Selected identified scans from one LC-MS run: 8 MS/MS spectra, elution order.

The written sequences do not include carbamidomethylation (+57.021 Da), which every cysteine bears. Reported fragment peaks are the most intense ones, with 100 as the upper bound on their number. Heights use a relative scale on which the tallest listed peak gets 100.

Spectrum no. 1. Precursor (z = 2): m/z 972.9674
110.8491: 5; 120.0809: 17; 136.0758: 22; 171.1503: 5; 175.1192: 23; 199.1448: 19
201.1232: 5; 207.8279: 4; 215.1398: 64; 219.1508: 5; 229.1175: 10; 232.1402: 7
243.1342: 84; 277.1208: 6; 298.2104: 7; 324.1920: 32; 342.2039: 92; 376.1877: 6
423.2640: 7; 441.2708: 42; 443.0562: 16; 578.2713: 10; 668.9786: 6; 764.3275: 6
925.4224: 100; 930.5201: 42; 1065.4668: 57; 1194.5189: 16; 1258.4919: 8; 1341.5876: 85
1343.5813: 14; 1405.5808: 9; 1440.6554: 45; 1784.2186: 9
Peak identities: 175.1192 y1+, 232.1402 y2+, 578.2713 y6+, 925.4224 y9+, 1405.5808 y13+, 243.1342 b2+, 342.2039 b3+, 441.2708 b4+, 1194.5189 y12-CH4SO+, 1341.5876 y13-CH4SO+, 1440.6554 y14-CH4SO+, 324.1920 b3-H2O+, 423.2640 b4-H2O+, 215.1398 a2+, 171.1503 internal VV-CO, 199.1448 internal VV, 277.1208 internal FE, 298.2104 internal VVV, 376.1877 internal VFE, 120.0809 immonium F, 136.0758 immonium Y
Interpretation: EIVVVFEGM(ox)PSYGGMTGR (fairly confident, 90%)
Elemental formula: C85H133N21O27S2 | From protein: Tyrosine phenol-lyase (tpl, A0A0B7GY79) | Precursor neutral mass: 1943.920 Da

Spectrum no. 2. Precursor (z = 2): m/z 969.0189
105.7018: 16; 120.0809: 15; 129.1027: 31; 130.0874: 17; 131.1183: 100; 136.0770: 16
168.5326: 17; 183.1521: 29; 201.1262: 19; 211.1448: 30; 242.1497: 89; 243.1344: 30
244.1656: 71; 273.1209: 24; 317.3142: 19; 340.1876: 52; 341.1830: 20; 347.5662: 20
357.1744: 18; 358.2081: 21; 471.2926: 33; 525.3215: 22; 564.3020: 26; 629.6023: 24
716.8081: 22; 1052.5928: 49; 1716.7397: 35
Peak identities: 244.1656 y2+, 358.2081 y3+, 471.2926 y4+, 1052.5928 y9+, 242.1497 b2+, 129.1027 y1-H2O+, 130.0874 y1-NH3+, 341.1830 y3-NH3+, 273.1209 internal TGN, 340.1876 internal LEP, 357.1744 internal NLE
Interpretation: IQETGNLEPLEIELNPK (fairly confident, 90%)
Elemental formula: C85H141N21O30 | From protein: DUF342 domain-containing protein (FUT82_06145, A0A0B7GQR1) | Precursor neutral mass: 1936.023 Da

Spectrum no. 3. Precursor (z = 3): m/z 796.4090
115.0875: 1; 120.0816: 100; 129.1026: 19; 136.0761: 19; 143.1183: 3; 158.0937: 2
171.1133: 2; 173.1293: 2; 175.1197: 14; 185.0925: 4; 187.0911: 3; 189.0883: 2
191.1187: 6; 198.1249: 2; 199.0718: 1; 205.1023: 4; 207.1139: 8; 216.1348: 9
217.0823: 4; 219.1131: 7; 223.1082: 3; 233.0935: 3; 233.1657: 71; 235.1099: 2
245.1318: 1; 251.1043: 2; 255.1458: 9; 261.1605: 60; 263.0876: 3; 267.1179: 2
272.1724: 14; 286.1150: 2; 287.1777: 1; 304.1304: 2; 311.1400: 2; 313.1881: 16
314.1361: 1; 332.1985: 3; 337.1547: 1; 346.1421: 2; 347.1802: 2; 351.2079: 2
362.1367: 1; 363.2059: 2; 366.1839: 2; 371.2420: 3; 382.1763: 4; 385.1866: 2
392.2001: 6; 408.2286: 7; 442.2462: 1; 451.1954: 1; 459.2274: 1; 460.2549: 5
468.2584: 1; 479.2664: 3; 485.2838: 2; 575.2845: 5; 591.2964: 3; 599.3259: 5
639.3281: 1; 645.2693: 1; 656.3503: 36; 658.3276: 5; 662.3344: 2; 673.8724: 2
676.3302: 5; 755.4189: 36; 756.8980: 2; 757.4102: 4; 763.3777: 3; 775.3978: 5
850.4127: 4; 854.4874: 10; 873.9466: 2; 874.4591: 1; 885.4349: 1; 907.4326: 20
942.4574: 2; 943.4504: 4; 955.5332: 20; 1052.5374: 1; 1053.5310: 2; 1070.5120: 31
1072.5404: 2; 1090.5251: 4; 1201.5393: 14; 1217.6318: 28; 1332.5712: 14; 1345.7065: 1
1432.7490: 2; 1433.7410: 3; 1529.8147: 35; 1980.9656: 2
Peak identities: 175.1197 y1+, 272.1724 y2+, 371.2420 y3+, 485.2838 y4+, 599.3259 y5+, 656.3503 y6+, 755.4189 y7+, 854.4874 y8+, 955.5332 y9+, 1217.6318 y11+, 1432.7490 y13+, 1529.8147 y14+, 261.1605 b2+, 408.2286 b3+, 479.2664 b4+, 158.0937 y1-NH3+, 255.1458 y2-NH3+, 468.2584 y4-NH3+, 639.3281 y6-NH3+, 1053.5310 y10-NH3+, 756.8980 y14-NH3++, 943.4504 b17-NH3++, 233.1657 a2+, 185.0925 internal PS, 189.0883 internal SE-CO, 191.1187 internal FA-CO, 198.1249 internal SK-H2O, 199.0718 internal SE-H2O, 207.1139 internal AY-CO, 216.1348 internal SK, 217.0823 internal SE, 219.1131 internal FA, 223.1082 internal YS-CO, 233.0935 internal YS-H2O, 235.1099 internal AY, 251.1043 internal YS, 286.1150 internal GNN, 313.1881 internal PSK, 314.1361 internal SEP, 332.1985 internal LFA, 363.2059 internal SKF, 382.1763 internal FAY, 385.1866 internal VGNN, 575.2845 internal PSKFD, 676.3302 internal PSKFDT, 120.0816 immonium F, 136.0761 immonium Y, 1433.7410 y13+ isotope
Interpretation: FLFAYSEPSKFDTVVGNNVPR (confident, 99%)
Elemental formula: C111H163N27O32 | Precursor neutral mass: 2386.205 Da
Another precursor seems to contribute: FIMMYGSTAMGIDR, 2+, precursor 796.87. Ions: 392.2001 b3+, 460.2549 y4+, 591.2964 y5+, 662.3344 y6+, 763.3777 y7+, 850.4127 y8+, 907.4326 y9+, 1201.5393 y11+, 1332.5712 y12+

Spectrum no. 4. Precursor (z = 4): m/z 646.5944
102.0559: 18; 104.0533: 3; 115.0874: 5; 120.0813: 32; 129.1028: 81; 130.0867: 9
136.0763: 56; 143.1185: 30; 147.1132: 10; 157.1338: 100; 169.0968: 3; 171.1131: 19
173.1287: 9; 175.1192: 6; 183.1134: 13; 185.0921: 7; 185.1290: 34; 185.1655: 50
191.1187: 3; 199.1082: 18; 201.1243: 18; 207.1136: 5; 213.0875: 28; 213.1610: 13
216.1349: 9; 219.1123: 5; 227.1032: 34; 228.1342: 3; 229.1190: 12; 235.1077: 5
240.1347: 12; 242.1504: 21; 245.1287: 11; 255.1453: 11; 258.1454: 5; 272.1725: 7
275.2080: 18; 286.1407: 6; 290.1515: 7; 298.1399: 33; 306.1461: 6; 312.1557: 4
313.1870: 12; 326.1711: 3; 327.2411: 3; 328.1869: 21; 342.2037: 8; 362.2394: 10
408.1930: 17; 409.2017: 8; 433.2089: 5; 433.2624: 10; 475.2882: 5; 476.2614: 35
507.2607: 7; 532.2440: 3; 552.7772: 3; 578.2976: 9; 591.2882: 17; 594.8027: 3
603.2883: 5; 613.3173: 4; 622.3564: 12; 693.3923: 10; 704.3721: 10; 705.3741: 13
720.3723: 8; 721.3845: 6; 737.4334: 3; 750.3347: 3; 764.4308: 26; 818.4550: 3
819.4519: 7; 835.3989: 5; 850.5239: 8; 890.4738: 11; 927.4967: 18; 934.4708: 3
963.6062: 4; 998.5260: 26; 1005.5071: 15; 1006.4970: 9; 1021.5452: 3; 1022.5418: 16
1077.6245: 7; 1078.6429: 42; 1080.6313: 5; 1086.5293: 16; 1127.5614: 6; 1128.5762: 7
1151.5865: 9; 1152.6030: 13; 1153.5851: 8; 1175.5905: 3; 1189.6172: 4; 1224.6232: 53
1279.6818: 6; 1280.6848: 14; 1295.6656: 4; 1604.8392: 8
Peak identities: 147.1132 y1+, 275.2080 y2+, 475.2882 y4+, 622.3564 y5+, 693.3923 y6+, 764.4308 y7+, 927.4967 y8+, 998.5260 y9+, 1127.5614 y10+, 1224.6232 y11+, 1295.6656 y12+, 705.3741 y19+++, 185.1290 b2+, 242.1504 b3+, 1189.6172 b11+, 129.1028 y1-H2O+, 130.0867 y1-NH3+, 157.1338 a2+, 286.1407 internal GLD, 290.1515 internal AAF, 298.1399 internal APE, 306.1461 internal AYA, 313.1870 internal PSK, 326.1711 internal LDP, 408.1930 internal PFY, 507.2607 internal PFYV, 532.2440 internal PEAYA, 578.2976 internal PFYVA, 720.3723 internal PSKPFY, 102.0559 immonium E, 120.0813 immonium F, 136.0763 immonium Y
Interpretation: ALGLDPSKPFYVAPEAYAAFAEKK (confident, 99%)
Elemental formula: C123H183N27O34 | From protein: Transketolase (tkt, A0A0B7GWP7) | Precursor neutral mass: 2582.348 Da
Another precursor seems to contribute: LSEPDIKEGFILDGFPR, 3+, precursor 645.01. Ions: 175.1192 y1+, 201.1243 b2+, 272.1725 y2+, 476.2614 y4+, 591.2882 y5+, 704.3721 y6+, 1021.5452 y9+

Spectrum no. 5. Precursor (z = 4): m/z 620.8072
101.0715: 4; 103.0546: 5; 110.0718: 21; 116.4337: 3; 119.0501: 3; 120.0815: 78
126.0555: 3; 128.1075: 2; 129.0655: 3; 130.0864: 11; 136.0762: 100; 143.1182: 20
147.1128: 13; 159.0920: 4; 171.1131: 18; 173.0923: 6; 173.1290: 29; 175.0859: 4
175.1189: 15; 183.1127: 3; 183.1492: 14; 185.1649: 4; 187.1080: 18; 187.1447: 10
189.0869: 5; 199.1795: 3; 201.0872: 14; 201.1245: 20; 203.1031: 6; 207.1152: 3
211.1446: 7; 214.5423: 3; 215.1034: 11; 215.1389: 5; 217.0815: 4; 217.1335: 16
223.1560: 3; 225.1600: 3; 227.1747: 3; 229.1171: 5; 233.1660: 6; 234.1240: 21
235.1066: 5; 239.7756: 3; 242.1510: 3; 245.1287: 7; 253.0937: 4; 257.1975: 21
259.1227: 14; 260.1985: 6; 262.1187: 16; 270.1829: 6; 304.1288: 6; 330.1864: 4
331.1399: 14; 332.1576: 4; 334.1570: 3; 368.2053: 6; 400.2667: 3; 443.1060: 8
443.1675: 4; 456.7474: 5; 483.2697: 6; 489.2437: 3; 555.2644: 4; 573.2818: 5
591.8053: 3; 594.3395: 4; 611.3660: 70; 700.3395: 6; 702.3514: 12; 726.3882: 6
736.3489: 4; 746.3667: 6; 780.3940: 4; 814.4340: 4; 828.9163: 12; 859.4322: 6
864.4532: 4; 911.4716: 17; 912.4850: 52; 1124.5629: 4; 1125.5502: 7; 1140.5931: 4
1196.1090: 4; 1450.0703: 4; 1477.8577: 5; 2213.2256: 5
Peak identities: 147.1128 y1+, 400.2667 y3+, 611.3660 y5+, 726.3882 y6+, 489.2437 y8++, 1124.5629 y9+, 262.1187 b2+, 130.0864 y1-NH3+, 594.3395 y5-NH3+, 331.1399 b3-H2O+, 234.1240 a2+, 332.1576 internal PFS, 368.2053 internal PNR, 110.0718 immonium H, 120.0815 immonium F, 136.0762 immonium Y
Interpretation: NFSIAEYPFSSIFNHDPNRPK (fairly confident, 90%)
Elemental formula: C114H162N30O33 | From protein: SsrA-binding protein (smpB, A0A0B7GTP1) | Precursor neutral mass: 2479.200 Da

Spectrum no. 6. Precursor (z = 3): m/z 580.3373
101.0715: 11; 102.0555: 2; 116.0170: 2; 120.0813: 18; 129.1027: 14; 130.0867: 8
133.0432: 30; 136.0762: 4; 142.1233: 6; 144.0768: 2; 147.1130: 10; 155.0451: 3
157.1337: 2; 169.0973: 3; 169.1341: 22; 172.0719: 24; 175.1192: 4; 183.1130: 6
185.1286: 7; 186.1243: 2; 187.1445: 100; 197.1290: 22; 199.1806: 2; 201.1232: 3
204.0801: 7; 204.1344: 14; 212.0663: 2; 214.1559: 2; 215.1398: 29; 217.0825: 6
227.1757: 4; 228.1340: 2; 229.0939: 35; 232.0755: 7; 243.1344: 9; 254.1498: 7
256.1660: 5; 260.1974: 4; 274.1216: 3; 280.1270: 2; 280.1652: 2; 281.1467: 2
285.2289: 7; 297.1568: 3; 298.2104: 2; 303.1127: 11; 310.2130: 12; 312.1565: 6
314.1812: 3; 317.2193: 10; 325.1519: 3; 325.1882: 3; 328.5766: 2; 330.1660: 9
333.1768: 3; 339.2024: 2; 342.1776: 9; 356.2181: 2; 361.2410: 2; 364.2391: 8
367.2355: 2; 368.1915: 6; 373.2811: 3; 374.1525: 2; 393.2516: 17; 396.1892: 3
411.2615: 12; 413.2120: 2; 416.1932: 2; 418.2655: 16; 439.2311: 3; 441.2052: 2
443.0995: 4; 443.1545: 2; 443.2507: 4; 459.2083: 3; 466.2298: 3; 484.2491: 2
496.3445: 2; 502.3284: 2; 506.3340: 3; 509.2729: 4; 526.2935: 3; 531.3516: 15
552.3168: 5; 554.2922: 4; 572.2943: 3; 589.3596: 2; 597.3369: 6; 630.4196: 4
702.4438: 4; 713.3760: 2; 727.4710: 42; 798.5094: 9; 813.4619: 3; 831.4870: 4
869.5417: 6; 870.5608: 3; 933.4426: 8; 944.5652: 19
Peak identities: 147.1130 y1+, 204.1344 y2+, 317.2193 y3+, 418.2655 y4+, 531.3516 y5+, 630.4196 y6+, 727.4710 y7+, 364.2391 y7++, 798.5094 y8+, 869.5417 y9+, 172.0719 b2+, 229.0939 b3+, 342.1776 b4+, 526.2935 b6+, 597.3369 b7+, 129.1027 y1-H2O+, 130.0867 y1-NH3+, 186.1243 y2-H2O+, 201.1232 y4-NH3++, 155.0451 b2-NH3+, 212.0663 b3-NH3+, 325.1519 b4-NH3+, 509.2729 b6-NH3+, 144.0768 a2+, 314.1812 a4+, 228.1340 internal GGI, 256.1660 internal IAA, 298.2104 internal IIA, 303.1127 internal CAA, 310.2130 internal PVL, 339.2024 internal AAPV, 411.2615 internal PVLT, 133.0432 immonium C(cam)
Interpretation: NGGIIAAICAAPVLTLGK (confident, 99%)
Elemental formula: C77H135N21O22S | Precursor neutral mass: 1737.990 Da
Another precursor seems to contribute: TILELSELIK, 2+, precursor 579.85. Ions: 215.1398 b2+, 260.1974 y2+, 373.2811 y3+, 589.3596 y5+, 702.4438 y6+, 831.4870 y7+, 944.5652 y8+

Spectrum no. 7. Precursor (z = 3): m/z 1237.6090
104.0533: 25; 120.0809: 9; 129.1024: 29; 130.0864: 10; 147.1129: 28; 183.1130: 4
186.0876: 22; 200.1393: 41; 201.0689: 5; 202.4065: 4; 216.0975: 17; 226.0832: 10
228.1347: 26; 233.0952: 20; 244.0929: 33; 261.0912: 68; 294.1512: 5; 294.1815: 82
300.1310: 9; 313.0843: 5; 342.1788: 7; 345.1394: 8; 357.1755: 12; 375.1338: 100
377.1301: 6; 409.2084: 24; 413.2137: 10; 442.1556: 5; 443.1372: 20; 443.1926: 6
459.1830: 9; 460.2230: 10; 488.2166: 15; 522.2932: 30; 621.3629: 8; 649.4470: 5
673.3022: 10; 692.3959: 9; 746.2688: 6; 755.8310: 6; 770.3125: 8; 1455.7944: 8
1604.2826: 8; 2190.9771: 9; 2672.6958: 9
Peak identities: 147.1129 y1+, 294.1815 y2+, 409.2084 y3+, 522.2932 y4+, 621.3629 y5+, 692.3959 y6+, 261.0912 b2+, 375.1338 b3+, 488.2166 b4+, 673.3022 b6+, 129.1024 y1-H2O+, 130.0864 y1-NH3+, 770.3125 b7-NH3+, 233.0952 a2+, 460.2230 a4+, 186.0876 internal NA, 200.1393 internal NI-CO, 216.0975 internal NT, 226.0832 internal EN-H2O, 228.1347 internal NI, 244.0929 internal EN, 300.1310 internal NAN, 342.1788 internal NIN, 345.1394 internal TNE, 357.1755 internal ENI, 413.2137 internal NINA, 459.1830 internal NTNE, 104.0533 immonium M, 120.0809 immonium F
Interpretation: MENINANINTNEITQENYSDALREQLAVIDFK (fairly confident, 90%)
Elemental formula: C158H252N44O57S | From protein: CheR methyltransferase, SAM binding domain protein (cheR, A0A0B7GXL6) | Precursor neutral mass: 3709.805 Da

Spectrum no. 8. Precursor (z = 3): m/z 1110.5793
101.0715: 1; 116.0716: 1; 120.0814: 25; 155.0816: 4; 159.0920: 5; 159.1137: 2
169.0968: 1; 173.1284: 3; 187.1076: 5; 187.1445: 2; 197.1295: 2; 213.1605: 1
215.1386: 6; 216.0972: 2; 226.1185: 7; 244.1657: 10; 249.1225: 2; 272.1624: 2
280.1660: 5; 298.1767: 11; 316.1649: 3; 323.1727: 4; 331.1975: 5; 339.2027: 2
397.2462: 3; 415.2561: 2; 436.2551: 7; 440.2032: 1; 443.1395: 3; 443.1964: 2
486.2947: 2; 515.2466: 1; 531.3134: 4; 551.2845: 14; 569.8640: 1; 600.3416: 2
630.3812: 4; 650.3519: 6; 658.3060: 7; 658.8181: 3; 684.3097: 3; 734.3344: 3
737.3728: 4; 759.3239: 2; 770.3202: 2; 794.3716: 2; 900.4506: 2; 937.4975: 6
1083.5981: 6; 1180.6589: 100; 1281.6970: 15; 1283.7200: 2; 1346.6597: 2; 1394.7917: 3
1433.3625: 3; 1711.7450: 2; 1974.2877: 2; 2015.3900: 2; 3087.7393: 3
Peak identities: 244.1657 y2+, 331.1975 y3+, 531.3134 y5+, 630.3812 y6+, 1083.5981 y10+, 1180.6589 y11+, 1281.6970 y12+, 1394.7917 y13+, 215.1386 b2+, 415.2561 b4+, 486.2947 b5+, 600.3416 b6+, 900.4506 b9+, 197.1295 b2-H2O+, 298.1767 b3-H2O+, 397.2462 b4-H2O+, 187.1445 a2+, 159.1137 internal VS-CO, 169.0968 internal VS-H2O, 187.1076 internal VS, 213.1605 internal VL, 216.0972 internal NT, 226.1185 internal PQ, 249.1225 internal TF, 272.1624 internal TVA, 323.1727 internal PPQ, 339.2027 internal PQI, 436.2551 internal PPQI, 551.2845 internal PPQID, 650.3519 internal PPQIDV, 101.0715 immonium Q, 120.0814 immonium F
Interpretation: ITTVANDNAEANTSTFVSVLTPPQIDVSLSPK (fairly confident, 90%)
Elemental formula: C145H237N37O52 | Precursor neutral mass: 3328.716 Da

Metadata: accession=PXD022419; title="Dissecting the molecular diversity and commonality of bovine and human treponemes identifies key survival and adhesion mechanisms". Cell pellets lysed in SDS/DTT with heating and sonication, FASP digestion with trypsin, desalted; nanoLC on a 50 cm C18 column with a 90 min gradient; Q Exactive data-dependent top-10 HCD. Experimental condition: material: cell pellet. Proteolytic enzyme: trypsin. The instrument in this experiment was Q Exactive.